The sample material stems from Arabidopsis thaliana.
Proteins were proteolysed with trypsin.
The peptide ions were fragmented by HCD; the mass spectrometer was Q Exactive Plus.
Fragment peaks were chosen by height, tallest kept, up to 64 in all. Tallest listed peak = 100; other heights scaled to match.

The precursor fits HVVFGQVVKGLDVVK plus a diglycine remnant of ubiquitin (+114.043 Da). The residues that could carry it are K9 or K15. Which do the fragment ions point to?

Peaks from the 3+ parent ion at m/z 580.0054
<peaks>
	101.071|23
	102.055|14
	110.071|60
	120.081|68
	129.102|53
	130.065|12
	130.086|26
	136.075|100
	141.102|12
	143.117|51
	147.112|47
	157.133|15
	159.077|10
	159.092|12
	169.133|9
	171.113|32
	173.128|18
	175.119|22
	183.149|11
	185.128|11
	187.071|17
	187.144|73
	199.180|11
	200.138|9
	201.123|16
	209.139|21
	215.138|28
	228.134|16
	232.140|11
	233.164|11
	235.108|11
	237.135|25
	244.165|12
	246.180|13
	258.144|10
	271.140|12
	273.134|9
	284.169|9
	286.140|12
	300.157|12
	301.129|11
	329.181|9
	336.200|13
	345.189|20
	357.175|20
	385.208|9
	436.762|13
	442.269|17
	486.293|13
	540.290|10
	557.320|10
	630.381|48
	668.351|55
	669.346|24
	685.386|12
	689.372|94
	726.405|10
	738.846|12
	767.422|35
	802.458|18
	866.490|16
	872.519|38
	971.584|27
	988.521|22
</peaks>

Judged by y1 at 147.112, y3^2 at 173.128 and y6 at 630.381, the fit is to K9 and not to K15. It is on K9, making the peptide HVVFGQVVK[GG]GLDVVK.

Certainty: almost certain, 99%
Fragment annotation: y1 147.112 | y2 246.180 | y3^2 173.128 | y6 630.381 | y7 872.519 | y7^2 436.762 | y8 971.584 | y8^2 486.293 | b2 237.135 | b3 336.200 | b5 540.290 | b6 668.351 | b7 767.422 | b8 866.490 | y1-18 129.102 | y1-17 130.086 | y4-18 442.269 | a2 209.139 | int(GLD) 286.140 | int(GLDV) 385.208 | Imm-Q 101.071 | Imm-H 110.071 | Imm-F 120.081